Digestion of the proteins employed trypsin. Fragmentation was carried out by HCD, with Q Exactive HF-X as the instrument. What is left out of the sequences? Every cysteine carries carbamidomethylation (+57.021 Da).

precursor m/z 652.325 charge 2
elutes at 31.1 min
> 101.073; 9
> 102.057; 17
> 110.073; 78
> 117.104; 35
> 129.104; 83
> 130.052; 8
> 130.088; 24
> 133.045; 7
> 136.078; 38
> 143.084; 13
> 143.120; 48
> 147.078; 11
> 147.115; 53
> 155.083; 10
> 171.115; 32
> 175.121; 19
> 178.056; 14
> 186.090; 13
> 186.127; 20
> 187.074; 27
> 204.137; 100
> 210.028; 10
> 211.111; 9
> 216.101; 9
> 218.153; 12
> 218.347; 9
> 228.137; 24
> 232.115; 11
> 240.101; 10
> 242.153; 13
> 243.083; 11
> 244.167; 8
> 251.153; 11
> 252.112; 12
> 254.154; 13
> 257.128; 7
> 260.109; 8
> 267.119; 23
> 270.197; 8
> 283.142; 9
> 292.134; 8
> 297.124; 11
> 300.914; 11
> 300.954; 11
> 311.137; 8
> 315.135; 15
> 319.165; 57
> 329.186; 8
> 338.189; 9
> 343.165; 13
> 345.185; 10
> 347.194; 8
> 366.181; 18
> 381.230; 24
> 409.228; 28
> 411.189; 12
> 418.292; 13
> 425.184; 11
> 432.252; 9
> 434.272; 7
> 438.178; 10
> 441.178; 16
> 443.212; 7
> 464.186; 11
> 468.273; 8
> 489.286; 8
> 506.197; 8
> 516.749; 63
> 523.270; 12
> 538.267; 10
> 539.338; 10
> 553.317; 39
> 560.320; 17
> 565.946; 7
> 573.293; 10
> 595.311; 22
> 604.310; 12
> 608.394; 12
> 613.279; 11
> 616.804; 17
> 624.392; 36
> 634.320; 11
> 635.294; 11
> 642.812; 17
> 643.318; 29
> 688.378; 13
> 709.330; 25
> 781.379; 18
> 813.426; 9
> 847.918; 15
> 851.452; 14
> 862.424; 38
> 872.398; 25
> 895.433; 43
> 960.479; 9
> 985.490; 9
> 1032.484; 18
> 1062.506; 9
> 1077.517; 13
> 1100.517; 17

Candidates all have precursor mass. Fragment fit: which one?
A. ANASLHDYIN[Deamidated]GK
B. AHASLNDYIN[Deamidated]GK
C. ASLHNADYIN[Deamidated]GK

Best fit: C

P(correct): 0.99
Annotated peaks: immonium H (110.073) | y1-18 (129.104) | y1-17 (130.088) | immonium Y (136.078) | y1 (147.115) | y2-18 (186.127) | y2 (204.137) | a3 (244.167) | b3-18 (254.154) | y3 (319.165) | internal-SLH (338.189) | a4 (381.230) | b4 (409.228) | y4 (432.252) | internal-HNAD (438.178) | internal-NADY (464.186) | y9^2+ (516.749) | b5 (523.270) | y10^2+ (573.293) | y5 (595.311) | y11^2+ (616.804) | parent-18^2+ (643.318) | b7 (709.330) | y7 (781.379) | b8 (872.398) | y8 (895.433) | b9 (985.490) | y9 (1032.484) | b10 (1100.517)